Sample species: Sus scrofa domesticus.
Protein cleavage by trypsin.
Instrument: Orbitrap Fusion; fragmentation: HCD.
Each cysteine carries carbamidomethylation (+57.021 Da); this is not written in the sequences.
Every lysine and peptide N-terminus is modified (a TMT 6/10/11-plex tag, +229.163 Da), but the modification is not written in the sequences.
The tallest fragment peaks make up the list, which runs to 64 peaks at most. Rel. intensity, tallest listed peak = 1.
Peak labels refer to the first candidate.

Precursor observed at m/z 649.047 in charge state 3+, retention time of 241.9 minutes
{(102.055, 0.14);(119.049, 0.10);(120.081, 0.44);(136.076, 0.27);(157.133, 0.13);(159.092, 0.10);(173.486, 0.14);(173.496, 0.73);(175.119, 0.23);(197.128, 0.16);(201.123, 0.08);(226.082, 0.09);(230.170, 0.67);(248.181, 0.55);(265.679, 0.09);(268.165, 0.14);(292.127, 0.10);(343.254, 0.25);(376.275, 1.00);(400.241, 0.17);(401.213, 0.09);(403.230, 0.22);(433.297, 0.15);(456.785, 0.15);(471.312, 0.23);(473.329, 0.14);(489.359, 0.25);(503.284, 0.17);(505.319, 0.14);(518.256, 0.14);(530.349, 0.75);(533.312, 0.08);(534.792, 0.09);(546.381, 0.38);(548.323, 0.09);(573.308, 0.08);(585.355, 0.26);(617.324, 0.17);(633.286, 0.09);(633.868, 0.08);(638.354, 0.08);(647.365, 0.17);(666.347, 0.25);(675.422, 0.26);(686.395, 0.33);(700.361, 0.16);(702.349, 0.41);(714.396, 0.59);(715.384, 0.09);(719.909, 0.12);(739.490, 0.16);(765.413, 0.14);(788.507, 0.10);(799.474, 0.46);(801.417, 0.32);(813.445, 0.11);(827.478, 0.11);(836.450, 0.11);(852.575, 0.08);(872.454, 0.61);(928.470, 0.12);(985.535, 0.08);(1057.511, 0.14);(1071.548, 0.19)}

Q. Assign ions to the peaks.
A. 376.275 y1, 489.359 y2, 546.381 y3, 675.422 y4, 788.507 y5, 702.349 b4, 801.417 b5, 872.454 b6, 985.535 b7, 102.055 imm E, 230.170 tag ion

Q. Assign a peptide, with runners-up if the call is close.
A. EVEN(deam)VAITALEGLK
Match confidence: fairly confident, 95%

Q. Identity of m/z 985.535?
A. Assignment for m/z 985.535: b7, i.e. the first 7 residues (EVENVAI), charge 1+.

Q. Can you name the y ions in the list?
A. y1, y2, y3, y4 and y5.